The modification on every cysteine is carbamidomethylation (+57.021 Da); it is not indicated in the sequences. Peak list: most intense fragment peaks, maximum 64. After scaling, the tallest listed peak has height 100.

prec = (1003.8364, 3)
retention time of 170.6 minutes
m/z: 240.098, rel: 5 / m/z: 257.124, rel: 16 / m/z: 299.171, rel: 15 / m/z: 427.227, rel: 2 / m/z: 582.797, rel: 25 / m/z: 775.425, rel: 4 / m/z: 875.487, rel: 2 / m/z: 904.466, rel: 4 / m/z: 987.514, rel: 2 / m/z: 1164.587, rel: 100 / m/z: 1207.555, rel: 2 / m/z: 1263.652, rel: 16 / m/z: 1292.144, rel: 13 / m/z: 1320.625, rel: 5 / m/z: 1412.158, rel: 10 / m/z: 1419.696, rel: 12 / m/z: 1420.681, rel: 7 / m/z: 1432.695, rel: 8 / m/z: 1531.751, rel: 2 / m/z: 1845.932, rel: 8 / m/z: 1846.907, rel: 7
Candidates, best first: {"GIQQPVLVMHGDDDQIVPYENSGVLSAK": "60%", "other": "40%"}
Assignments:
257.12: internal QQ
299.17: b3
427.23: b4
582.80: y11^2
775.43: y8
904.47: y9
1164.59: y11
1263.65: y12
1292.14: y24^2
1845.93: b17

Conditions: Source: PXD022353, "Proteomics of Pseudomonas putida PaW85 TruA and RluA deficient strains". The analysed material came from Pseudomonas putida KT2440. Sample conditions: strain: PaW85 (KT2440 isogenic); material: whole cells; genotype: truA deletion; medium: M9 glucose + casamino acids; time: mid-log phase. For digestion, trypsin was used. Analysis was carried out on LTQ Orbitrap XL.